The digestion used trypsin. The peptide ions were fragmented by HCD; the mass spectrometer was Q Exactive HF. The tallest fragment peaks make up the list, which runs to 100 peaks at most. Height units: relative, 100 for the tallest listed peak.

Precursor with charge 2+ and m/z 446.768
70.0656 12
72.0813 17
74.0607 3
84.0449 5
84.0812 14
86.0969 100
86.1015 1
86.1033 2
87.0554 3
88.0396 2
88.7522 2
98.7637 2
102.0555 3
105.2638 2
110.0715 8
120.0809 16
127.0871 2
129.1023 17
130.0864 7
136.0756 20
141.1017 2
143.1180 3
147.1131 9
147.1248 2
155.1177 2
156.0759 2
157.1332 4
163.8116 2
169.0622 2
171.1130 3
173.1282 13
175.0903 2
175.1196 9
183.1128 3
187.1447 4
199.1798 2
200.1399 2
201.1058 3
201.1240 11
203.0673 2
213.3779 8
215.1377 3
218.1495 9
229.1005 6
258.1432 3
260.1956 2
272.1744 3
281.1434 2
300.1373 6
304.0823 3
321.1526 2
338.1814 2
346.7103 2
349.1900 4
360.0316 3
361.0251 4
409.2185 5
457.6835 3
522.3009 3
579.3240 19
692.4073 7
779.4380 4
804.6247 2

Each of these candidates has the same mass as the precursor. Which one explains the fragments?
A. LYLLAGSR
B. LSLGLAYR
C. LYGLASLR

Chosen: B (LSLGLAYR).

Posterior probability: 99%
Matched peaks: 86.0969 -> immonium L/I, 136.0756 -> immonium Y, 579.3240 -> y(5), 173.1282 -> a(2), 201.1240 -> b(2), 175.1196 -> y(1), 692.4073 -> y(6), 409.2185 -> y(3), 779.4380 -> y(7), 522.3009 -> y(4), 171.1130 -> internal LG, 183.1128 -> b(2)-H2O, 258.1432 -> internal SLG, 143.1180 -> internal LG-CO, 338.1814 -> y(2), 321.1526 -> y(2)-NH3, 346.7103 -> y(6)^2+